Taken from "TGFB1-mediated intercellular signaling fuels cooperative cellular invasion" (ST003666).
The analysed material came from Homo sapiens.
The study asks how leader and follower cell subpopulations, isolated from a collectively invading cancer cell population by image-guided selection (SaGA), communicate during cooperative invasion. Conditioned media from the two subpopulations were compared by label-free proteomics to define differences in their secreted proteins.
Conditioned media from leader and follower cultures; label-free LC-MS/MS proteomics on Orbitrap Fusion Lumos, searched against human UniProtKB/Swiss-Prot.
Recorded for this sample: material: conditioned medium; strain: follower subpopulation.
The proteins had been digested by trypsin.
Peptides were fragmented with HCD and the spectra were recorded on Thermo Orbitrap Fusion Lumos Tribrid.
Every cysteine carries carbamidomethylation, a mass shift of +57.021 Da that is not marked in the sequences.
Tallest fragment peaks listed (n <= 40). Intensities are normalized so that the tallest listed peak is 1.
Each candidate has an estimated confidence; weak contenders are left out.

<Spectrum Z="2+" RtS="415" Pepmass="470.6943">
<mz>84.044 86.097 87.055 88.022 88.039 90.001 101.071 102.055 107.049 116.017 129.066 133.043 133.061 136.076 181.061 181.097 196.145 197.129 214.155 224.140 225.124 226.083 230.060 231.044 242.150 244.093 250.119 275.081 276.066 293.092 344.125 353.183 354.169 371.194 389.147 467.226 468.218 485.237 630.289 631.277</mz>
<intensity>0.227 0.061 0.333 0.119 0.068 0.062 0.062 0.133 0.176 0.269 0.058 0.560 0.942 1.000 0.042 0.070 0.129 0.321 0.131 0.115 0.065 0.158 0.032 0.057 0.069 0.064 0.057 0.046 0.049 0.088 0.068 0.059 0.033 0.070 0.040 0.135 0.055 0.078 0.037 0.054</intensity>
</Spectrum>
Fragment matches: 133.061 -> y1+ +N, 293.092 -> y2+ +C, 242.150 -> b2+ +QL, 371.194 -> b3+ +E, 485.237 -> b4+ +N, 275.081 -> y2-H2O+, 276.066 -> y2-NH3+, 224.140 -> b2-H2O+, 225.124 -> b2-NH3+, 353.183 -> b3-H2O+, 354.169 -> b3-NH3+, 467.226 -> b4-H2O+, 630.289 -> b5-H2O+, 631.277 -> b5-NH3+, 101.071 -> a1+, 214.155 -> a2+, 226.083 -> int(EN-H2O), 244.093 -> int(EN), 84.044 -> imm. E-H2O, 86.097 -> imm. L/I, 87.055 -> imm. N, 102.055 -> imm. E, 133.043 -> imm. C(cam), 136.076 -> imm. Y
What it could be:
  QLENYCN [0.99]
Modifications: only the fixed ones | Elemental formula: C38H57N11O15S | Mass error: -1.7 ppm | Matched intensity: 74% | Bond coverage: 5 of 6 | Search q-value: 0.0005 | From protein: Insulin (INS, P01308)